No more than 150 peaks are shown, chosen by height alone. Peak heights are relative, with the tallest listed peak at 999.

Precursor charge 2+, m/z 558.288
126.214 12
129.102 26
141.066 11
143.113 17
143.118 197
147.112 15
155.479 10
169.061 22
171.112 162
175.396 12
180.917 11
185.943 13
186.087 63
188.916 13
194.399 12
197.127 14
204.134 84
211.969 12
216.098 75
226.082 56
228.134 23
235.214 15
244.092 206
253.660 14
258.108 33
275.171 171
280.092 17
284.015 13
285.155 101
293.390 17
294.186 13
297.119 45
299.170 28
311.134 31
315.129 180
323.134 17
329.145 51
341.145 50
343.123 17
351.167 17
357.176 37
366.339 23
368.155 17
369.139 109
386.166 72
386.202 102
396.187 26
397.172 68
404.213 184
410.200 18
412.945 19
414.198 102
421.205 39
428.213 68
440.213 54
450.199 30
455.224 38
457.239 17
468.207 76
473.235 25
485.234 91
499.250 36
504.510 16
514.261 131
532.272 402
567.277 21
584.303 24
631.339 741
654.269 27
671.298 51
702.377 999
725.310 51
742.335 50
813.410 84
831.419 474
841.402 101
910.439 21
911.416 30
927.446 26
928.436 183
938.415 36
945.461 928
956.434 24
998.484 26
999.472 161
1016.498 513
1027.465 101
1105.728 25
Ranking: {"VANEAVQEAGK": 0.99}
PTMs: none | Formula: C46H78N14O18 | Theoretical neutral mass: 1114.5619 Da | Matched intensity: 86% | Protein match: Pyruvate carboxylase (pycA, A0A0H3JRU9) | Organism: Staphylococcus aureus | Measured neutral mass: 1114.561 Da | Order not shown by the fragments: none
Identified fragments: 129.102 [y1-H2O] | 143.118 [a2] | 147.112 [y1] | 171.112 [b2] | 186.087 [AN internal] | 204.134 [y2] | 216.098 [NE-CO internal] | 226.082 [NE-H2O internal] | 228.134 [VQ internal] | 244.092 [NE internal] | 258.108 [QE internal] | 275.171 [y3] | 285.155 [b3] | 297.119 [ANE-H2O internal] | 299.170 [AVQ internal] | 311.134 [QEA-H2O internal] | 315.129 [ANE internal] | 329.145 [QEA internal] | 357.176 [VQE internal] | 386.166 [ANEA internal] | 386.202 [y4-H2O] | 396.187 [b4-H2O] | 397.172 [b4-NH3] | 404.213 [y4] | 414.198 [b4] | 428.213 [EAVQ internal] | 457.239 [a5] | 468.207 [b5-NH3] | 473.235 [y9^2+] | 485.234 [b5] | 514.261 [y5-H2O] | 532.272 [y5] | 567.277 [b6-NH3] | 584.303 [b6] | 631.339 [y6] | 702.377 [y7] | 813.410 [y8-H2O] | 831.419 [y8] | 841.402 [b8] | 927.446 [y9-H2O] | 928.436 [y9-NH3] | 945.461 [y9] | 998.484 [y10-H2O] | 999.472 [y10-NH3] | 1016.498 [y10]

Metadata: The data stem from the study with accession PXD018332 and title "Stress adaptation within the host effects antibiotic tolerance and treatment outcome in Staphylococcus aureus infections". The sample was sourced from Staphylococcus aureus. The study asks how host-mediated stress (acidic pH, neutrophils, murine abscesses) and antibiotic treatment promote antibiotic-tolerant persisters in Staphylococcus aureus. Proteomics of insoluble protein fractions was used to link protein aggregation with dormancy and regrowth. Conditions of this sample: extract: insoluble protein fraction, trypsin digest. Enzyme: trypsin. Recorded on Q Exactive.